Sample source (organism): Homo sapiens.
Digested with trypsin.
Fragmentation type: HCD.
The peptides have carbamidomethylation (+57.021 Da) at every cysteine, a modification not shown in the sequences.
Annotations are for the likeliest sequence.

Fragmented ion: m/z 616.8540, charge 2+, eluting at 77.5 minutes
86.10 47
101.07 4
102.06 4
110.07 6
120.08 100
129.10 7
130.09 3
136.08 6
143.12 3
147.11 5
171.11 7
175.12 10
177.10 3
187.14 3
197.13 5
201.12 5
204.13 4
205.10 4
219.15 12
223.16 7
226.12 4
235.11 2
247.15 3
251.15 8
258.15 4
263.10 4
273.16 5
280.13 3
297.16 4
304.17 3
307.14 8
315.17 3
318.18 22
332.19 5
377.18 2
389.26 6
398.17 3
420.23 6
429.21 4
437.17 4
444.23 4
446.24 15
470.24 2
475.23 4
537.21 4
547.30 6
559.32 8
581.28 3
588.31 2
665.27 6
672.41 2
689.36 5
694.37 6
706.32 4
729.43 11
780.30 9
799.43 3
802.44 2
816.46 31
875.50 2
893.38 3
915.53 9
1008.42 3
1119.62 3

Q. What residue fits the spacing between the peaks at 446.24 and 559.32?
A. Measured gap 113.08 versus residue mass 113.08: a match to leucine or isoleucine (L/I).

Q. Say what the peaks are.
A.
  147.11 y1 +K
  204.13 y2 +G
  332.19 y3 +Q
  446.24 y4 +N
  559.32 y5 +I
  672.41 y6 +L
  729.43 y7 +G
  816.46 y8 +S
  915.53 y9 +V
  1119.62 y11 +GF
  171.11 b2 +LG
  318.18 b3 +F
  129.10 y1-H2O
  130.09 y1-NH3
  315.17 y3-NH3
  429.21 y4-NH3
  799.43 y8-NH3
  143.12 a2
  177.10 internal GF-CO
  205.10 internal GF
  219.15 internal FV-CO
  247.15 internal FV
  258.15 internal SGL
  304.17 internal GFV
  86.10 imm(L/I)
  101.07 imm(Q)
  120.08 imm(F)

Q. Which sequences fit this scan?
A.
#1 LGFVSGLINQGK (99%)
Probably mixed in: HIPGAAFFDIDQCSDR, 3+, precursor 616.95. Ions: y1 175.12, b2 251.15, y3 377.18, y4 537.21, b6 547.30, y5 665.27, b7 694.37, y6 780.30, y7 893.38